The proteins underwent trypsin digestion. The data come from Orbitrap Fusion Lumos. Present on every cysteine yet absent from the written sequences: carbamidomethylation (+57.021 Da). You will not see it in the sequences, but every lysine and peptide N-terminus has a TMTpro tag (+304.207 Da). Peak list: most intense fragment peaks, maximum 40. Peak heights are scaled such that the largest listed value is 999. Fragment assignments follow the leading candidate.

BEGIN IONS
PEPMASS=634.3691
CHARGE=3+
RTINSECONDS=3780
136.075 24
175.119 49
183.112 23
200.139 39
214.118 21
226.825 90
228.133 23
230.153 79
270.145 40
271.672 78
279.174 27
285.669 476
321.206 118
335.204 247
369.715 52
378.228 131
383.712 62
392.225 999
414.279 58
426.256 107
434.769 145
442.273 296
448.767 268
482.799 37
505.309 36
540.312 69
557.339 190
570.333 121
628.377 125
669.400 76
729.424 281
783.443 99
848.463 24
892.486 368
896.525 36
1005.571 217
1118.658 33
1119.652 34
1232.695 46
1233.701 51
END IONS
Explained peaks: 175.119 = y1, 557.339 = y5, 279.174 = y5^2, 628.377 = y6, 729.424 = y7, 892.486 = y8, 1005.571 = y9, 1118.658 = y10, 1232.695 = y11, 442.273 = b1, 570.333 = b2, 285.669 = b2^2, 669.400 = b3, 335.204 = b3^2, 783.443 = b4, 392.225 = b4^2, 896.525 = b5, 448.767 = b5^2, 505.309 = b6^2, 540.312 = y5-NH3, 383.712 = b4-NH3^2, 414.279 = a1, 200.139 = internal QV-CO, 214.118 = internal VN, 228.133 = internal QV, 270.145 = internal TAP, 136.075 = immonium Y, 1119.652 = y10+i, 1233.701 = y11+i
Putative peptide: HQVNILYTAPTAIR (0.99)
Modified residues: only the fixed ones; Mass error: -0.0 ppm; Cleavages seen: 10 of 13; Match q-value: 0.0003